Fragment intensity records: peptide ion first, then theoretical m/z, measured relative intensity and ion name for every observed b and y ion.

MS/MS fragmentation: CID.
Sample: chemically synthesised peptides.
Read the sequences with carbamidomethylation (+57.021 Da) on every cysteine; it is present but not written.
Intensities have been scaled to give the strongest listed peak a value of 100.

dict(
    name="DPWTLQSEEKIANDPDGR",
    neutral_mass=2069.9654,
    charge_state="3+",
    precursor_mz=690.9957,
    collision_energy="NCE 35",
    mz_array=[213.087, 232.140, 280.127, 337.149, 372.667, 399.166, 429.209, 444.220, 493.257, 500.214, 557.778, 559.247, 607.788, 613.298, 622.299, 664.330, 665.815, 673.290, 699.849, 729.845, 741.357, 744.327, 756.870, 786.387, 814.384, 828.389, 836.910, 857.411, 862.910, 920.423, 929.950, 948.934, 957.431, 978.477, 985.506, 1086.474, 1214.569, 1327.653, 1398.690],
    intensity_array=[3, 14, 2, 2, 7, 12, 3, 53, 3, 15, 9, 20, 27, 16, 10, 46, 43, 100, 15, 27, 17, 34, 18, 66, 44, 12, 81, 17, 5, 17, 52, 4, 5, 4, 2, 9, 10, 3, 2],
    annotation=["b2", "y2", "y5 2+", "y6 2+", "y7 2+", "b3", "y8 2+", "y4", "y9 2+", "b4", "y10 2+", "y5", "b10 2+", "b5", "y11 2+", "b11 2+", "y12 2+", "y6", "b12 2+", "y13 2+", "b6", "y7", "b13 2+", "y14 2+", "b14 2+", "b7", "y15 2+", "y8", "b15 2+", "b16 2+", "y16 2+", "b17 2+", "b8", "y17 2+", "y9", "b9", "b10", "b11", "b12"]
)

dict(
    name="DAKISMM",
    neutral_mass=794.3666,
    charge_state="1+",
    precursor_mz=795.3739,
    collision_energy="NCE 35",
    mz_array=[281.099, 315.166, 428.250, 481.215, 515.282, 609.310, 646.323, 680.347],
    intensity_array=[2, 12, 66, 4, 40, 21, 100, 29],
    annotation=["y2", "b3", "b4", "y4", "b5", "y5", "b6", "y6"]
)

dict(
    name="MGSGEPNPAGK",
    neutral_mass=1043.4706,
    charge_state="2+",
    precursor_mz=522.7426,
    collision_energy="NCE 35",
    mz_array=[189.069, 204.134, 276.101, 333.123, 372.224, 428.712, 457.222, 462.165, 486.267, 583.320, 673.261, 712.362, 769.384, 770.314, 841.351, 856.416, 898.372, 913.437],
    intensity_array=[3, 4, 5, 2, 11, 6, 4, 35, 1, 100, 6, 7, 14, 4, 5, 13, 2, 14],
    annotation=["b2", "y2", "b3", "b4", "y4", "y9 2+", "y10 2+", "b5", "y5", "y6", "b7", "y7", "y8", "b8", "b9", "y9", "b10", "y10"]
)

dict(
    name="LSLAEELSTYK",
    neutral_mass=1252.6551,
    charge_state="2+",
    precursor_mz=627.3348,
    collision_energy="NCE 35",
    mz_array=[201.123, 310.176, 314.207, 385.245, 411.224, 498.256, 514.287, 527.277, 570.793, 611.340, 643.330, 740.383, 756.414, 843.446, 869.425, 940.462, 944.494, 1053.546, 1107.557, 1140.578],
    intensity_array=[10, 8, 10, 14, 29, 75, 10, 52, 4, 30, 9, 52, 26, 9, 100, 91, 3, 59, 3, 16],
    annotation=["b2", "y2", "b3", "b4", "y3", "y4", "b5", "y9 2+", "y10 2+", "y5", "b6", "y6", "b7", "b8", "y7", "y8", "b9", "y9", "b10", "y10"]
)

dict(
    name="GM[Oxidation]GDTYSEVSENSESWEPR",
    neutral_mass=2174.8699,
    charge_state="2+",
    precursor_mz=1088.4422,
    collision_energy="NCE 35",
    mz_array=[401.214, 478.160, 567.247, 587.294, 610.763, 641.224, 660.297, 674.326, 728.256, 803.368, 849.866, 857.298, 890.400, 900.390, 956.367, 957.903, 986.414, 1004.443, 1043.399, 1059.932, 1133.486, 1172.441, 1220.518, 1286.484, 1319.586, 1373.516, 1448.629, 1502.559, 1535.661, 1589.591, 1698.724, 1775.670, 1799.772, 1904.713],
    intensity_array=[20, 1, 2, 9, 1, 9, 2, 35, 2, 14, 1, 11, 21, 6, 24, 18, 9, 26, 16, 5, 22, 4, 100, 6, 25, 8, 13, 8, 28, 1, 5, 7, 4, 12],
    annotation=["y3", "b5", "y9 2+", "y4", "y10 2+", "b6", "y11 2+", "y5", "b7", "y6", "y14 2+", "b8", "y7", "y15 2+", "b9", "y16 2+", "y17 2+", "y8", "b10", "y18 2+", "y9", "b11", "y10", "b12", "y11", "b13", "y12", "b14", "y13", "b15", "y14", "b16", "y15", "b17"]
)

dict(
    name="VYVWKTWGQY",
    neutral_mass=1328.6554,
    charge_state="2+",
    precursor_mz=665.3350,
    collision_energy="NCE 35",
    mz_array=[263.139, 310.140, 362.207, 367.161, 389.218, 482.258, 484.735, 510.769, 534.269, 548.287, 553.241, 574.798, 615.801, 654.288, 676.382, 777.429, 782.383, 963.509, 968.462, 1020.530, 1067.531, 1148.589, 1230.594],
    intensity_array=[43, 6, 24, 8, 2, 1, 5, 2, 43, 21, 12, 31, 6, 8, 3, 11, 42, 28, 100, 11, 88, 12, 1],
    annotation=["b2", "y2", "b3", "y3", "b6 2+", "b7 2+", "y7 2+", "b8 2+", "y8 2+", "b4", "y4", "b9 2+", "y9 2+", "y5", "b5", "b6", "y6", "b7", "y7", "b8", "y8", "b9", "y9"]
)

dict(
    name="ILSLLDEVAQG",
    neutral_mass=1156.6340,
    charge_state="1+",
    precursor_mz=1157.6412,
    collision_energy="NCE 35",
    mz_array=[427.292, 540.376, 618.273, 655.403, 731.357, 784.445, 844.441, 883.513, 931.473, 954.551, 1082.609],
    intensity_array=[2, 9, 1, 6, 1, 13, 2, 64, 5, 55, 100],
    annotation=["b4", "b5", "y6", "b6", "y7", "b7", "y8", "b8", "y9", "b9", "b10"]
)

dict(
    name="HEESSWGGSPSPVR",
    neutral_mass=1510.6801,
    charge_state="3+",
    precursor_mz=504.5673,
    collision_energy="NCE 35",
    mz_array=[175.119, 267.109, 274.187, 278.166, 321.682, 350.193, 371.240, 378.651, 396.151, 407.162, 435.672, 458.272, 471.743, 479.188, 483.183, 527.715, 555.325, 570.215, 571.231, 619.757, 642.357, 669.291, 687.818, 699.378, 756.400, 813.316, 870.338, 957.370],
    intensity_array=[3, 1, 1, 52, 7, 4, 12, 18, 1, 8, 9, 11, 7, 86, 11, 1, 100, 14, 6, 1, 4, 2, 1, 8, 21, 8, 7, 16],
    annotation=["y1", "b2", "y2", "y5 2+", "y6 2+", "y7 2+", "y3", "b6 2+", "b3", "b7 2+", "b8 2+", "y4", "y9 2+", "b9 2+", "b4", "b10 2+", "y5", "b5", "b11 2+", "b12 2+", "y6", "b13 2+", "y13 2+", "y7", "y8", "b7", "b8", "b9"]
)